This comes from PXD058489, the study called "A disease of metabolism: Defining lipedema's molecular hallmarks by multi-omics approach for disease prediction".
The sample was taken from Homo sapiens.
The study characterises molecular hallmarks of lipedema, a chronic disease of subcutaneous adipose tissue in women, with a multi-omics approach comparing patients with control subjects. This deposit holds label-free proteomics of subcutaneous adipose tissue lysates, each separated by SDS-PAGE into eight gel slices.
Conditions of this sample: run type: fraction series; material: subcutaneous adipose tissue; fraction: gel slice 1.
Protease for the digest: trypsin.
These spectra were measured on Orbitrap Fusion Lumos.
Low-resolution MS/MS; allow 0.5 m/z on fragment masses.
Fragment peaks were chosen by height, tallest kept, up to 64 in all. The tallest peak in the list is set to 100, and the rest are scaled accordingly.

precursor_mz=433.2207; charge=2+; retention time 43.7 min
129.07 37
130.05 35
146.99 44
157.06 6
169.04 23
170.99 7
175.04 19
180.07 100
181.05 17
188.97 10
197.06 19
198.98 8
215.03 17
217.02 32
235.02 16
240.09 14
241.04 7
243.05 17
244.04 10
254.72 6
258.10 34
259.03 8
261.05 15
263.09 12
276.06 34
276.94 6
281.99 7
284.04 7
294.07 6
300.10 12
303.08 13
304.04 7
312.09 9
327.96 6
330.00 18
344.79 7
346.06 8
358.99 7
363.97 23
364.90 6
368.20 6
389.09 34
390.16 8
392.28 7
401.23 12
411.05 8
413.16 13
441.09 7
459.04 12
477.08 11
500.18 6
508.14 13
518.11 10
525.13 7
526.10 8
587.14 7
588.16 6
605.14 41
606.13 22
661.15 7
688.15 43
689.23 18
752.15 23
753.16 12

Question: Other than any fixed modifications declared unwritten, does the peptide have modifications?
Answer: Yes, the peptide is modified: oxidation on M2.

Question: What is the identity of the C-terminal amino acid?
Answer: Lysine [K].

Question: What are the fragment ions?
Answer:
146.99,y1
276.06,y2
389.09,y3
518.11,y4
605.14,y5
303.08,y5²⁺
752.15,y6
261.05,b2
477.08,b4
129.07,y1-H2O
500.18,y4-H2O
587.14,y5-H2O
243.05,b2-H2O
330.00,b3-H2O
459.04,b4-H2O
390.16,y3 13C
753.16,y6 13C

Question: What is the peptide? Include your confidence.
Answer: LM[Oxidation]SELEK, high

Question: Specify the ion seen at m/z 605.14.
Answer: Ion: y5. m/z: 605.14. Corresponds to the last 5 residues (SELEK), charge 1+.

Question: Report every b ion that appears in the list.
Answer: b2 and b4.